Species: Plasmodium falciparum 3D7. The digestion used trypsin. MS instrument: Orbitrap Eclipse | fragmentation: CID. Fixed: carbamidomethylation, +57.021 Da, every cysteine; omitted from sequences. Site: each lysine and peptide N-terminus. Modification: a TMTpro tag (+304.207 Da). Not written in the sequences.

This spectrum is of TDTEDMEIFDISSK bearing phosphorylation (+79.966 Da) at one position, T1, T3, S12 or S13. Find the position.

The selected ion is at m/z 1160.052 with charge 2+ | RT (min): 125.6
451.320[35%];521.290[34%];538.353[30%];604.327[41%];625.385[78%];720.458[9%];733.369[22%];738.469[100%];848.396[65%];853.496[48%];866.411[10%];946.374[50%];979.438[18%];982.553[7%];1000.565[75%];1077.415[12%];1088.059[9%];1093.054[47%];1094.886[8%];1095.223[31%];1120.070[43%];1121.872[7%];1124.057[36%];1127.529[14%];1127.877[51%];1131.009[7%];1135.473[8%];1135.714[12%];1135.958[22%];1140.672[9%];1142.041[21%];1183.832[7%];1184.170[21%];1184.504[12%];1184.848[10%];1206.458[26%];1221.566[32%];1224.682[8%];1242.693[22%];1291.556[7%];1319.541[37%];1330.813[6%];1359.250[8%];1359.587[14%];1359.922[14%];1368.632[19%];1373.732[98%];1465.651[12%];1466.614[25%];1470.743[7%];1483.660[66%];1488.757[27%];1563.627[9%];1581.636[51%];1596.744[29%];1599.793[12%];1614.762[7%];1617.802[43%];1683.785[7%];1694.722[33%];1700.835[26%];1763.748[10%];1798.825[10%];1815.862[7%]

The modification sits at T3, so the peptide is TDT(ph)EDMEIFDISSK. b2 at 521.290 and y12 at 1798.825 will fit T3 but will not fit T1. Agreement with y3 at 625.385, y4 at 738.469 and y9 at 1373.732 is found for T3 but not for S12. On the basis of y3 at 625.385, y4 at 738.469 and y9 at 1373.732, the site that fits is T3, not S13.

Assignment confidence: 0.95
Ions assigned:
451.320: y1
521.290: b2
538.353: y2
604.327: b3-98
625.385: y3
720.458: y4-18
733.369: b4-98
738.469: y4
848.396: b5-98
853.496: y5
946.374: b5
979.438: b6-98
982.553: y6-18
1000.565: y6
1077.415: b6
1206.458: b7
1221.566: b8-98
1224.682: y8-18
1242.693: y8
1319.541: b8
1368.632: b9-98
1373.732: y9
1466.614: b9
1470.743: y10-18
1483.660: b10-98
1488.757: y10
1563.627: b10-18
1581.636: b10
1596.744: b11-98
1599.793: y11-18
1617.802: y11
1683.785: b12-98
1694.722: b11
1700.835: y12-98
1763.748: b12-18
1798.825: y12
1815.862: y13-98